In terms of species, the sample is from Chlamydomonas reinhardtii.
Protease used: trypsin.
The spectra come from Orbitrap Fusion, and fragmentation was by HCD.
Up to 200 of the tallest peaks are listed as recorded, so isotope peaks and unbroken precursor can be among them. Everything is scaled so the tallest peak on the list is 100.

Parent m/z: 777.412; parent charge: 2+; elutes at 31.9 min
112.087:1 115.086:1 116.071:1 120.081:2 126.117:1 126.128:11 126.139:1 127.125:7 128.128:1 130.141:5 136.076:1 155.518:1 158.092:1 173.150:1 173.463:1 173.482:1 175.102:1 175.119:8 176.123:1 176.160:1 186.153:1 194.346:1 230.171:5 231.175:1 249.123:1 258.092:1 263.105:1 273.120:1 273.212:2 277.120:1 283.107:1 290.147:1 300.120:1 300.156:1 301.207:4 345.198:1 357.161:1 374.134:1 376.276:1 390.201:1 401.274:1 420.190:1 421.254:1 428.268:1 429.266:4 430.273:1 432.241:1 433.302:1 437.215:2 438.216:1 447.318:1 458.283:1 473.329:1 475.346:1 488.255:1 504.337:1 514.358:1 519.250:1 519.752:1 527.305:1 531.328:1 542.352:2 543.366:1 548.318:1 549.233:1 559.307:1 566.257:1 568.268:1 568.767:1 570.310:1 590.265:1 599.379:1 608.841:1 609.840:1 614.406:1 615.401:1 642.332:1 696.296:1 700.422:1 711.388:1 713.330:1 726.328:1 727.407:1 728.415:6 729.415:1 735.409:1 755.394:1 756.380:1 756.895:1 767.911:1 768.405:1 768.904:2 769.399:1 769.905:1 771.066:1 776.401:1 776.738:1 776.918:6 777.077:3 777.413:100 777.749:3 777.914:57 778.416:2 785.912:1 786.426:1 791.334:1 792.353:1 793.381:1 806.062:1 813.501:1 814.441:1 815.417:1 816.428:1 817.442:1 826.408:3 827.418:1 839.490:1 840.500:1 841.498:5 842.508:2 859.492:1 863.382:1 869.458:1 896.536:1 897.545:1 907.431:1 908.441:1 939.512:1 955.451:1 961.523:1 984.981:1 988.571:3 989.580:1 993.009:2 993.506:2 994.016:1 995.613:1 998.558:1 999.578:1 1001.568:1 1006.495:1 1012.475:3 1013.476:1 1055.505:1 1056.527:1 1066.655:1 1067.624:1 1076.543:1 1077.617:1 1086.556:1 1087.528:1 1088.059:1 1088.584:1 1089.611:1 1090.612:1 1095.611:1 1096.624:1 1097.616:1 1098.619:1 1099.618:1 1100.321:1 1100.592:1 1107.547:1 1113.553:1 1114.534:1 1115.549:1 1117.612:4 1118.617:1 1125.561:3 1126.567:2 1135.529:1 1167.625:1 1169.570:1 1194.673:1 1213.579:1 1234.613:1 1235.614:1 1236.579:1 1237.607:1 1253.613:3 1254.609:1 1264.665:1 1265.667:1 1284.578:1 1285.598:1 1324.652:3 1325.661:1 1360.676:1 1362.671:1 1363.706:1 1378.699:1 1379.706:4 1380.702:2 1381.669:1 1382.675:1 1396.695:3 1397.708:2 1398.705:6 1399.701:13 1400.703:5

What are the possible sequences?
(+229.16)-AQLGEIFEFDR
Assignment confidence: high, 99%

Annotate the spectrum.
112.087: R-NH3 immonium, 120.081: F immonium, 126.117: tag reporter, 126.128: tag reporter, 127.125: tag reporter, 128.128: tag reporter, 130.141: tag reporter, 158.092: y1-NH3, 175.119: y1, 176.123: y1 M+1, 230.171: cleaved tag, 231.175: cleaved tag M+1, 249.123: int(FE-CO), 263.105: int(FD), 273.120: y2-NH3, 273.212: a1, 277.120: int(FE), 290.147: y2, 300.156: int(LGE), 301.207: b1, 390.201: int(EIF), 401.274: a2, 420.190: y3-NH3, 429.266: b2, 430.273: b2 M+1, 437.215: y3, 438.216: y3 M+1, 514.358: a3, 542.352: b3, 549.233: y4-NH3, 566.257: y4, 599.379: b4, 696.296: y5-NH3, 700.422: a5, 711.388: b5-NH3, 713.330: y5, 728.415: b5, 729.415: b5 M+1, 768.405: prec-H2O(2+), 768.904: prec-NH3(2+), 769.399: prec-NH3(2+) M+1, 769.905: prec-NH3(2+) M+2, 777.413: prec(2+), 777.914: prec(2+) M+1, 778.416: prec(2+) M+2, 813.501: a6, 826.408: y6, 827.418: y6 M+1, 841.498: b6, 842.508: b6 M+1, 955.451: y7, 988.571: b7, 989.580: b7 M+1, 1012.475: y8, 1013.476: y8 M+1, 1089.611: a8, 1090.612: a8 M+1, 1100.592: b8-NH3, 1107.547: y9-H2O, 1117.612: b8, 1118.617: b8 M+1, 1125.561: y9, 1126.567: y9 M+1, 1235.614: y10-H2O, 1236.579: y10-NH3, 1253.613: y10, 1254.609: y10 M+1, 1362.671: b10-NH3, 1379.706: b10, 1380.702: b10 M+1

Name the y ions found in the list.
y1, y2, y3, y4, y5, y6, y7, y8, y9 and y10.

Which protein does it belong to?
Photosystem II CP47 reaction center protein (psbB, P37255), residues 424 to 434.

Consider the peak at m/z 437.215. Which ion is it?
m/z 437.215 is assigned as y3, that is, the last 3 residues (FDR), charge 1+.